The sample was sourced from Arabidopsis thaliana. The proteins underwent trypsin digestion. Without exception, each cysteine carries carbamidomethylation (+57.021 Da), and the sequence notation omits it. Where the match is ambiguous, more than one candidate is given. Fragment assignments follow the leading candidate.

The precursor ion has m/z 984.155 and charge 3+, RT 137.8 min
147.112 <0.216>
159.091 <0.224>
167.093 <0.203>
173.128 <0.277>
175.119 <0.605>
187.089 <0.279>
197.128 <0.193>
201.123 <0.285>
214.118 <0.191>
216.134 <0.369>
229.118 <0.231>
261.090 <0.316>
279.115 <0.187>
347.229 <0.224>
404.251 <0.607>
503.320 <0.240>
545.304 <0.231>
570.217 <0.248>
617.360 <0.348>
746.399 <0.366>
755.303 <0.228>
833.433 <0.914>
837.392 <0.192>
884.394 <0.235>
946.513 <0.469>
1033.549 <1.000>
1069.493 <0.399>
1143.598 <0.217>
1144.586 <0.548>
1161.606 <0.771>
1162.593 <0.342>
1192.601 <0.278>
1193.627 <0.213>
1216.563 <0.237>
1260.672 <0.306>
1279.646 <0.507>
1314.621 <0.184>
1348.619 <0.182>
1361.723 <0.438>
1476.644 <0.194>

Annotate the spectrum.
147.112 is y1, 347.229 is y3, 404.251 is y4, 503.320 is y5, 617.360 is y6, 746.399 is y7, 833.433 is y8, 946.513 is y9, 1033.549 is y10, 1161.606 is y11, 1260.672 is y12, 1361.723 is y13, 884.394 is b8, 1069.493 is b10, 1216.563 is b11, 1476.644 is b13, 1143.598 is y11-H2O, 1144.586 is y11-NH3, 837.392 is b15-NH3++, 173.128 is int. TV-CO, 201.123 is int. TV, 214.118 is int. NV, 216.134 is int. SK, 261.090 is int. ME, 279.115 is int. FM, 570.217 is int. PNEND

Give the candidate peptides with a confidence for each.
VSKPNENDGQFMEITVQSLSENVGSLK (near certain)

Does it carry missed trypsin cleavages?
Zero missed sites.